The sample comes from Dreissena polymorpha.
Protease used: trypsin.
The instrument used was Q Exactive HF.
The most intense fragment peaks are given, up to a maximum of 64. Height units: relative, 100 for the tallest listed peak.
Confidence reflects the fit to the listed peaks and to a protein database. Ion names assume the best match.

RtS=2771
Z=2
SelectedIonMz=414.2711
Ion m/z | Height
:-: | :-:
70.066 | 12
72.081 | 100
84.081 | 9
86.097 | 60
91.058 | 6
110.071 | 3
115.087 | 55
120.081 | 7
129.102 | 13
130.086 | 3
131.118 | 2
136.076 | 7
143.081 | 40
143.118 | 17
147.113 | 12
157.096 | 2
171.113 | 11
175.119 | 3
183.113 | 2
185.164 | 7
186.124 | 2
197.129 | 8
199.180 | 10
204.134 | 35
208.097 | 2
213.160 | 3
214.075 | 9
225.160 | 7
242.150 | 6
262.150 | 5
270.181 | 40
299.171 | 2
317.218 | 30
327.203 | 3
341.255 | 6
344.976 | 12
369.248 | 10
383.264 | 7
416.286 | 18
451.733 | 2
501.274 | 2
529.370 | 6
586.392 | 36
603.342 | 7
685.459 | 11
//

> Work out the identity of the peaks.
72.08  V immonium
86.10  L/I immonium
115.09  a2
143.08  b2
270.18  int. VGI
586.39  y6
204.13  y2
317.22  y3
416.29  y4
143.12  int. AV-CO
129.10  y1-H2O
147.11  y1
685.46  y7
171.11  int. AV
369.25  int. VGIV
84.08  K-NH3 immonium
383.26  int. GIVI
185.16  int. IV-CO
529.37  y5
242.15  b3
130.09  y1-NH3
213.16  int. IV
186.12  y2-H2O
157.10  int. VG
299.17  b4

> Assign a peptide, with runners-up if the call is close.
AAVGIVIGK (prob. 99%)

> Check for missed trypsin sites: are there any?
No site was missed.

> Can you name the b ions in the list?
b2, b3 and b4.

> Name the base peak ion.
m/z 72.081: V immonium, the immonium ion of valine.